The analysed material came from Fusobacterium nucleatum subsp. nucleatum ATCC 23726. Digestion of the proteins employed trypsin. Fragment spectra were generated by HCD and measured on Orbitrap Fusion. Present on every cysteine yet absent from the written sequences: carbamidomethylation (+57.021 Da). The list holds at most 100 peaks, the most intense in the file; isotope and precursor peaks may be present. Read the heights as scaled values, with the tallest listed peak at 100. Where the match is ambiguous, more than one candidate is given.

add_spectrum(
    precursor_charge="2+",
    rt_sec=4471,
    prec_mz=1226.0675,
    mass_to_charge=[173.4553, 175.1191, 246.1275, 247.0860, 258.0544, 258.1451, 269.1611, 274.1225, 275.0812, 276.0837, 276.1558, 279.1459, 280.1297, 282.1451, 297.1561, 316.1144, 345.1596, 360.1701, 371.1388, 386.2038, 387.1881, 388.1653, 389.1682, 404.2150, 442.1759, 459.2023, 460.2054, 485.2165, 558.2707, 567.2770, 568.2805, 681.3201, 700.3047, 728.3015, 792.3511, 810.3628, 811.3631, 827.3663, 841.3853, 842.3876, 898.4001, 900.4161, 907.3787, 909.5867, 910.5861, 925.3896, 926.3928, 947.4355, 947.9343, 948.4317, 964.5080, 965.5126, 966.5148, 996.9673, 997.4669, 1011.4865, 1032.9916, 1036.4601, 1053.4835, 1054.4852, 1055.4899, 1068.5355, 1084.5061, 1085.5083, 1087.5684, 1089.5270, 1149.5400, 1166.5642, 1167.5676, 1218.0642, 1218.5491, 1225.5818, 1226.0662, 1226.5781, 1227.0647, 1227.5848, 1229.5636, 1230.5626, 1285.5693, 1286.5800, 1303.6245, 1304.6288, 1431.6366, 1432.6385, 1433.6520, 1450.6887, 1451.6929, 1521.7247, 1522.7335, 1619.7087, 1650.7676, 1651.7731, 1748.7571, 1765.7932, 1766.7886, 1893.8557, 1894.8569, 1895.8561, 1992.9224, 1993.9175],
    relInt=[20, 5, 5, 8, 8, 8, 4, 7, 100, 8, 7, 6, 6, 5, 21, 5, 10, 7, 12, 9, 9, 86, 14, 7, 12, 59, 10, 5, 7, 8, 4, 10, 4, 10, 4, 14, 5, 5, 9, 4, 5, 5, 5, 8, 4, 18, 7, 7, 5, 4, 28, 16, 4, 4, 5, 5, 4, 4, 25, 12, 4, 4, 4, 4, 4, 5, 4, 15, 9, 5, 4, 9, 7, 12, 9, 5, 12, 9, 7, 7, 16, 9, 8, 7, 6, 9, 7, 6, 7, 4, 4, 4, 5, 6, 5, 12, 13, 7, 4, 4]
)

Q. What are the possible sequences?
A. NCLAVGADEAFHIKDENYQEK [near certain, 99%]

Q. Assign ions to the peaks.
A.
246.1275 → CL-CO internal
247.0860 → a2
258.0544 → b2-NH3
258.1451 → y2-H2O
274.1225 → CL internal
275.0812 → b2
276.0837 → b2 13C
276.1558 → y2
316.1144 → ADE internal
345.1596 → CLA internal
360.1701 → a3
371.1388 → b3-NH3
386.2038 → y3-H2O
387.1881 → y3-NH3
388.1653 → b3
389.1682 → b3 13C
404.2150 → y3
442.1759 → b4-NH3
459.2023 → b4
460.2054 → b4 13C
485.2165 → EAFH internal
558.2707 → b5
567.2770 → y4
568.2805 → y4 13C
681.3201 → y5
792.3511 → y6-H2O
810.3628 → y6
811.3631 → y6 13C
907.3787 → y7-H2O
925.3896 → y7
926.3928 → y7 13C
947.4355 → y16++
947.9343 → y16++ 13C
948.4317 → y16++ 13C2
996.9673 → y17++
997.4669 → y17++ 13C
1036.4601 → y8-NH3
1053.4835 → y8
1054.4852 → y8 13C
1055.4899 → y8 13C2
1149.5400 → y9-NH3
1166.5642 → y9
1167.5676 → y9 13C
1226.0662 → parent++
1226.5781 → parent++ 13C
1285.5693 → b12
1286.5800 → b12 13C
1303.6245 → y10
1304.6288 → y10 13C
1450.6887 → y11
1451.6929 → y11 13C
1521.7247 → y12
1522.7335 → y12 13C
1650.7676 → y13
1651.7731 → y13 13C
1748.7571 → y14-NH3
1765.7932 → y14
1766.7886 → y14 13C
1893.8557 → y16
1894.8569 → y16 13C
1895.8561 → y16 13C2
1992.9224 → y17
1993.9175 → y17 13C

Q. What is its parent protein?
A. Electron transfer flavoprotein beta-subunit (FN1534, Q8RIN7), residues 74 to 94.